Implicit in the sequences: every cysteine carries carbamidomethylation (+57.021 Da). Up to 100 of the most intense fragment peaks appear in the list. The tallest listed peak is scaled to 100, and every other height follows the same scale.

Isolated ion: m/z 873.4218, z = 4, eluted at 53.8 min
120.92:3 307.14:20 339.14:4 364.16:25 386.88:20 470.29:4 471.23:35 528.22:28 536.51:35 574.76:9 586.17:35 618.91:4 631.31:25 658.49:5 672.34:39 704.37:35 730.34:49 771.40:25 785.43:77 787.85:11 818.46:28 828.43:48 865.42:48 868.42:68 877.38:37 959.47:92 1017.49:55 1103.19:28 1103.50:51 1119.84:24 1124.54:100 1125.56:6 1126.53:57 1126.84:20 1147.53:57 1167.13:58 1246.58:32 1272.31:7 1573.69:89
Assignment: IADEVDCDKVVVDDFDSALNSTQHLINLGCK
Posterior probability: 0.60
Labelled peaks:
- 307.14: y2
- 364.16: y3
- 704.37: y6
- 828.43: y15++
- 959.47: y17++
- 1126.53: y30+++
- 672.34: b12++
- 1573.69: b14

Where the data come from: Taxonomy: Flavobacterium johnsoniae. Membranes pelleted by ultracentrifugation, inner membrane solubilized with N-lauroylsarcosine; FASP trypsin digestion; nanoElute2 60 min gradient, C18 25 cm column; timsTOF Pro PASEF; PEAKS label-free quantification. Proteins were proteolysed with trypsin. What were the spectra measured on? timsTOF Pro.